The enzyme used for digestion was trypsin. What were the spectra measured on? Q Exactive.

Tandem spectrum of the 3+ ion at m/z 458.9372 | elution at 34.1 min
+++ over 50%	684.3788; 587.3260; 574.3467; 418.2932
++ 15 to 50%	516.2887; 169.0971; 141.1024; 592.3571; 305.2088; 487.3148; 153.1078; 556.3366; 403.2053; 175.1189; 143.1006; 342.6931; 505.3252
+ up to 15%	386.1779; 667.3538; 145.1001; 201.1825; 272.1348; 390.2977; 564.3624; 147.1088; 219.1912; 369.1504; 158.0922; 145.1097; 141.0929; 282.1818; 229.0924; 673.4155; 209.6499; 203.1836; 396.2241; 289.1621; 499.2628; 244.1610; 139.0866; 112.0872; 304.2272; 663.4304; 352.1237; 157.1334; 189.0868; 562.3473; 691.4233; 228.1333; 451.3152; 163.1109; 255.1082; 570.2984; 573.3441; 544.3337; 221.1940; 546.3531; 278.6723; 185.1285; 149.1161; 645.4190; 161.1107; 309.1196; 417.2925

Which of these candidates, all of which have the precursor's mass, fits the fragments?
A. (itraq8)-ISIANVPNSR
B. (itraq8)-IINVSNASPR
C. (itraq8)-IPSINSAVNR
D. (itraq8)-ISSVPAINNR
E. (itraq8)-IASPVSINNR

The answer is (itraq8)-ISSVPAINNR, option D.

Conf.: 99%
Fragment annotation: 684.38: y6; 587.33: y5; 574.35: b3-H2O; 418.29: b1; 516.29: y4; 169.10: internal PA; 141.10: internal PA-CO; 592.36: b3; 487.31: b2-H2O; 403.21: y3; 175.12: y1; 342.69: y6 2+; 505.33: b2; 386.18: y3-NH3; 667.35: y6-NH3; 272.13: y2-NH3; 390.30: a1; 564.36: a3; 158.09: y1-NH3; 282.18: internal PAI; 229.09: internal NN; 673.42: b4-H2O; 396.22: internal PAIN; 289.16: y2; 499.26: y4-NH3; 112.09: R-NH3 immonium; 663.43: a4; 157.13: internal AI-CO; 691.42: b4; 228.13: internal IN; 570.30: y5-NH3; 185.13: internal AI